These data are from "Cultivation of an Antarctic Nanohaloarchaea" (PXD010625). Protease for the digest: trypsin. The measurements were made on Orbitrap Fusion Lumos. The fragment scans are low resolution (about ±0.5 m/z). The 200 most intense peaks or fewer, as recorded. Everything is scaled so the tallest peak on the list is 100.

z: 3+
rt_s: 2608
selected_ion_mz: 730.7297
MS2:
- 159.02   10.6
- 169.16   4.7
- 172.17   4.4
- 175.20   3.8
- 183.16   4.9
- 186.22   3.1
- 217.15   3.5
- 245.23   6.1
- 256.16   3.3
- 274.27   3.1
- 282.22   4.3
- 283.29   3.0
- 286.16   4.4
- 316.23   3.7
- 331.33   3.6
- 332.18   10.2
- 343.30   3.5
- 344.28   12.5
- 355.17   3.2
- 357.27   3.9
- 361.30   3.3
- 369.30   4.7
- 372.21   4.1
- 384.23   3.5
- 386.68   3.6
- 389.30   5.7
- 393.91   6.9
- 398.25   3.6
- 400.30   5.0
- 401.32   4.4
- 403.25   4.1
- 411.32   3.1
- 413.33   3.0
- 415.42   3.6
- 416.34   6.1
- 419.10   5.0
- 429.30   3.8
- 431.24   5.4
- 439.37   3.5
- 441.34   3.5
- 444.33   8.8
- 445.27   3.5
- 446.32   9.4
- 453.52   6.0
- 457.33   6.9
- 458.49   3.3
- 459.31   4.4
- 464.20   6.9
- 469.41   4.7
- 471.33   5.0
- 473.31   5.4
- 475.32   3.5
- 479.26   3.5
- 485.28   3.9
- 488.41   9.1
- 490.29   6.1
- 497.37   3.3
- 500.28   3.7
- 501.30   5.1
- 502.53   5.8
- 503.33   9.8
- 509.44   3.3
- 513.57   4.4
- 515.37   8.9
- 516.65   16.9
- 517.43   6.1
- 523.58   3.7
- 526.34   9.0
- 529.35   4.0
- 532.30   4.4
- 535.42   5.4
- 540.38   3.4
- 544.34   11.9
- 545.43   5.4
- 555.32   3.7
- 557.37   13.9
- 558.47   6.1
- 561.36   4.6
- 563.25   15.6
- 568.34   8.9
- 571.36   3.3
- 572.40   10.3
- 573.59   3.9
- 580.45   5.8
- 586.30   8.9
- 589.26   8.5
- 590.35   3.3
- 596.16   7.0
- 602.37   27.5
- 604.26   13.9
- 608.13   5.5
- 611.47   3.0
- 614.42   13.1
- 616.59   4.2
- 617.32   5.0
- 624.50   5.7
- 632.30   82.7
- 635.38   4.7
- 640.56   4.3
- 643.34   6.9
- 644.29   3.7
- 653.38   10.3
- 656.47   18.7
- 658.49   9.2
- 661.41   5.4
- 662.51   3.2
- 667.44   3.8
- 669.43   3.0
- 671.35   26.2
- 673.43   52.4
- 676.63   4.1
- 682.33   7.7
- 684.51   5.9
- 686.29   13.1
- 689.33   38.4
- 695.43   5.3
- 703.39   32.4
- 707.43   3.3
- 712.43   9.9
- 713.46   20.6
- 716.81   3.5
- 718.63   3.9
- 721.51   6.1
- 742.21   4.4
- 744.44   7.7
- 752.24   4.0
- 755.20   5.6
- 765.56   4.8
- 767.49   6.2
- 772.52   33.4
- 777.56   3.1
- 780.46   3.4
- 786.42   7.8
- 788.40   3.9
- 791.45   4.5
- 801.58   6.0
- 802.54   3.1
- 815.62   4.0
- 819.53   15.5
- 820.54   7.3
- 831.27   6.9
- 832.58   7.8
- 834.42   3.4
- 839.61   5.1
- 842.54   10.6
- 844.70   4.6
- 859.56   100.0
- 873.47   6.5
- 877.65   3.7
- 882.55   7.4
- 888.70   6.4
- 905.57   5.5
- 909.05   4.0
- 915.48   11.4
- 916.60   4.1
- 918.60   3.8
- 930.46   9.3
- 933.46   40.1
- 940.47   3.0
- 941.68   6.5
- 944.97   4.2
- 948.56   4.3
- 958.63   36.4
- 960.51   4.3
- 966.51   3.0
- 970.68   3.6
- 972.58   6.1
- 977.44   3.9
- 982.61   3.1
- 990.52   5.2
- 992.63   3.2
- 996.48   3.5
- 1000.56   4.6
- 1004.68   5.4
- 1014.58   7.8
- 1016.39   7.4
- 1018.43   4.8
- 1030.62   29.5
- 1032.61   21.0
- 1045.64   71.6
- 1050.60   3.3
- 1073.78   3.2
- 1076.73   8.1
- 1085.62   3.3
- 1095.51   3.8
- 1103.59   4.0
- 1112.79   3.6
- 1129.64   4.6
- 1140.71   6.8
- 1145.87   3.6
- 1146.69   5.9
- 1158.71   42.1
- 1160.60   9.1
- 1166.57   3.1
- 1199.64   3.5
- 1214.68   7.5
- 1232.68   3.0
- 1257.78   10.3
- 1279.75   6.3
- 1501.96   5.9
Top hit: TSE(+57.02)SAGVPFVISVSVANSILR 55% / (+57.02)-TSESAGVPFVISVSVANSILR 10% / none of these 35%
The peaks do not settle the modification site.
Precursor neutral mass: 2189.167 Da
What each peak is, assuming the first: 175.20 y(1), 488.41 y(4), 602.37 y(5), 673.43 y(6), 772.52 y(7), 859.56 y(8), 958.63 y(9), 1045.64 y(10), 1158.71 y(11), 1257.78 y(12), 703.39 y(13) 2+, 1501.96 y(14), 689.33 b(7), 786.42 b(8), 933.46 b(9), 1032.61 b(10), 516.65 b(10) 2+, 1232.68 b(12), 656.47 y(6)-NH3, 842.54 y(8)-NH3, 671.35 b(7)-H2O, 915.48 b(9)-H2O, 916.60 b(9)-H2O M+1